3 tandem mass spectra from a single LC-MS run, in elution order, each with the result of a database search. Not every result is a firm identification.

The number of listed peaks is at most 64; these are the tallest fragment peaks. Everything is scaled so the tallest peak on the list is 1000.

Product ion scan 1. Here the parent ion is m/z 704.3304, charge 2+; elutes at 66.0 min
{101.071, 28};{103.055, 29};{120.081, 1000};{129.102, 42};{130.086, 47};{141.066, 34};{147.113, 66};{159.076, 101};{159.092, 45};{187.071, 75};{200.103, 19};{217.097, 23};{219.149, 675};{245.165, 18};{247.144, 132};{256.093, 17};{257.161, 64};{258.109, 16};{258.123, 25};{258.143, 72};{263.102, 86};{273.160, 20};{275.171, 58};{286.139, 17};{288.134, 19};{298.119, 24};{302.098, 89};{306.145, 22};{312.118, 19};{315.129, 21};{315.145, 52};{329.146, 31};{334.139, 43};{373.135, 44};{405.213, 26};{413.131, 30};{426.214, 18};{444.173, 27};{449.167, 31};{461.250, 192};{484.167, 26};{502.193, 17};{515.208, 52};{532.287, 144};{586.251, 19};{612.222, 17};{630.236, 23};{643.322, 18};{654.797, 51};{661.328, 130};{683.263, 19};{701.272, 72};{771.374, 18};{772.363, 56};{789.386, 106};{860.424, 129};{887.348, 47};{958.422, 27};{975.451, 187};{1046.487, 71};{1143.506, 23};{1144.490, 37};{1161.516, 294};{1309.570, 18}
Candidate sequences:
* VFN[Deamidated]ADAQEAWQK (0.99)
Elemental formula: C63H90N16O21
Bonds covered: 11 of 11
Source protein: Ba1 globin, like (HBE1, A0A671UR14)
Location: 147-158
Precursor neutral mass: 1406.646 Da
Order not shown by the fragments: none
Ion assignments:
147.113 → y1+
275.171 → y2+
461.250 → y3+
532.287 → y4+
661.328 → y5+
789.386 → y6+
860.424 → y7+
975.451 → y8+
1046.487 → y9+
1161.516 → y10+
654.797 → y11++
247.144 → b2+
129.102 → y1-H2O+
130.086 → y1-NH3+
257.161 → y2-H2O+
258.143 → y2-NH3+
643.322 → y5-H2O+
771.374 → y6-H2O+
772.363 → y6-NH3+
958.422 → y8-NH3+
1143.506 → y10-H2O+
1144.490 → y10-NH3+
219.149 → a2+
159.076 → internal N[Deamidated]A-CO
187.071 → internal N[Deamidated]A
200.103 → internal AQ
258.109 → internal QE
258.123 → internal AW
263.102 → internal FN[Deamidated]
302.098 → internal N[Deamidated]AD
315.129 → internal DAQ
315.145 → internal WQ
329.146 → internal AQE
334.139 → internal FN[Deamidated]A
373.135 → internal N[Deamidated]ADA
444.173 → internal DAQE
449.167 → internal FN[Deamidated]AD
101.071 → Q immonium
120.081 → F immonium
159.092 → W immonium

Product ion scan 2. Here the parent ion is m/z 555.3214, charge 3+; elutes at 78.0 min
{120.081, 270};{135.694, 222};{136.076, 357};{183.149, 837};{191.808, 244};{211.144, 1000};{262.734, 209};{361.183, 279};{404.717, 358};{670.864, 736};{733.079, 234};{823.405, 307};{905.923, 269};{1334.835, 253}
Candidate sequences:
* PLIPIVVEQTGRGER (0.60)
Precursor neutral mass: 1662.942 Da
Ion assignments:
361.183 → y3+
670.864 → y12++
211.144 → b2+
183.149 → a2+

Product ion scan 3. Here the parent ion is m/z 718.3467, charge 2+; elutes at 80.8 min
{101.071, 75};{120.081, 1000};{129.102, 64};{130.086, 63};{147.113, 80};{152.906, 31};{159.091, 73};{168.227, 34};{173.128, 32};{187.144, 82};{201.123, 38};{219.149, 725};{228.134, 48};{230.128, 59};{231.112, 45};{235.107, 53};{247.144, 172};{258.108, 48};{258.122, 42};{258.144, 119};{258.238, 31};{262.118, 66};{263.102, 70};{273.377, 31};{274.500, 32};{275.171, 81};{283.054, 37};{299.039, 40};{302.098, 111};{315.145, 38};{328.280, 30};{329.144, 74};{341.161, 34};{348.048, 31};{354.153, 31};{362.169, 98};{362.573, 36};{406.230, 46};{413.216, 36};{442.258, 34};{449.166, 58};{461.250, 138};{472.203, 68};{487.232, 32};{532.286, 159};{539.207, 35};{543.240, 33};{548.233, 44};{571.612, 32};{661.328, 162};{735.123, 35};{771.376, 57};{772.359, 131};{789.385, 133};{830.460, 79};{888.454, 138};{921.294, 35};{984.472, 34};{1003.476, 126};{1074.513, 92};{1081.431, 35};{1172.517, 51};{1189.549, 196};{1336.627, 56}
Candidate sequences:
* VFN[Deamidated]ADVQEAWQK (0.99)
Elemental formula: C65H94N16O21
Bonds covered: 10 of 11
Source protein: Ba1 globin, like (HBE1, A0A671UM87)
Location: 123-134
Precursor neutral mass: 1434.679 Da
Order not shown by the fragments: V1-F2
Ion assignments:
147.113 → y1+
275.171 → y2+
461.250 → y3+
532.286 → y4+
661.328 → y5+
789.385 → y6+
888.454 → y7+
1003.476 → y8+
1074.513 → y9+
1189.549 → y10+
247.144 → b2+
362.169 → b3+
548.233 → b5+
129.102 → y1-H2O+
130.086 → y1-NH3+
258.144 → y2-NH3+
771.376 → y6-H2O+
772.359 → y6-NH3+
1172.517 → y10-NH3+
219.149 → a2+
228.134 → internal VQ
230.128 → internal AW-CO
235.107 → internal FN[Deamidated]-CO
258.108 → internal QE
258.122 → internal AW
263.102 → internal FN[Deamidated]
302.098 → internal N[Deamidated]AD
315.145 → internal WQ
329.144 → internal QEA
449.166 → internal FN[Deamidated]AD
472.203 → internal DVQE
101.071 → Q immonium
120.081 → F immonium
159.091 → W immonium

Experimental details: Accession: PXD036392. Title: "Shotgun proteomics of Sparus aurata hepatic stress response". This sample is of Sparus aurata origin. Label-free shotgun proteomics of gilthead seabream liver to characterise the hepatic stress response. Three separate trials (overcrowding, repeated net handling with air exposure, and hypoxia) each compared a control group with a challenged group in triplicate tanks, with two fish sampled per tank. Recorded for this sample: material: liver; trial: overcrowding; time: 54 days. Peptides were produced with trypsin as the protease. Spectra from Q Exactive.